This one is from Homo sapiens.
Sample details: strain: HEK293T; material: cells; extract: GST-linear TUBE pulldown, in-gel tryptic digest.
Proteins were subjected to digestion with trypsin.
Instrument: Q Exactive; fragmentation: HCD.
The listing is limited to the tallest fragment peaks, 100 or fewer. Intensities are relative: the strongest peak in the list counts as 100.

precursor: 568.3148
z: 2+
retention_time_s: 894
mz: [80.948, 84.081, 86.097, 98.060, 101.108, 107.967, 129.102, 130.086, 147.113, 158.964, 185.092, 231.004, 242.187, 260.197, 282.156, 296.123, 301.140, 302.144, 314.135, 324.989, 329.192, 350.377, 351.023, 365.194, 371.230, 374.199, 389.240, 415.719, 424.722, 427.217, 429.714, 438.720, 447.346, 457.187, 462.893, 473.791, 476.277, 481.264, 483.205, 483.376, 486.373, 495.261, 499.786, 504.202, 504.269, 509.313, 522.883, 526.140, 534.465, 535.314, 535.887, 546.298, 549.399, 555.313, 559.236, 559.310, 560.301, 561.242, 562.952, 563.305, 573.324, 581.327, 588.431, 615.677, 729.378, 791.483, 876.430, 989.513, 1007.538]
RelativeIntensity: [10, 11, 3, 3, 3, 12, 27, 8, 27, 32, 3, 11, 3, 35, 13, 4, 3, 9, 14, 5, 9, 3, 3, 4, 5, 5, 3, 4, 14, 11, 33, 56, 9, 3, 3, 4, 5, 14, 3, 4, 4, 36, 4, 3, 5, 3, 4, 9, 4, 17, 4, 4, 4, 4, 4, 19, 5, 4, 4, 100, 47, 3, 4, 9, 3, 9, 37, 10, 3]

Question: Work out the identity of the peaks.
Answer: y(1) 147.113; y(2) 260.197; y(3) 389.240; y(5) 573.324; b(3) 329.192; b(5) 563.305; b(5)^2 282.156; b(7)^2 374.199; b(8) 876.430; b(8)^2 438.720; b(9) 989.513; b(9)^2 495.261; y(1)-H2O 129.102; y(1)-NH3 130.086; y(2)-H2O 242.187; y(3)-H2O 371.230; y(5)-H2O 555.313; b(7)-H2O 729.378; b(7)-H2O^2 365.194; b(8)-H2O^2 429.714; precursor-H2O^2 559.310; internal PS 185.092; internal PSE-H2O 296.123; internal PSE 314.135; internal PSEL 427.217; Imm-K-NH3 84.081; Imm-L/I 86.097; Imm-K 101.108

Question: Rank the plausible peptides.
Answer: RATPHPSELK 98%

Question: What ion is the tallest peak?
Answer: The ion b(5) accounts for m/z 563.305: the first 5 residues (RATPH), charge 1+.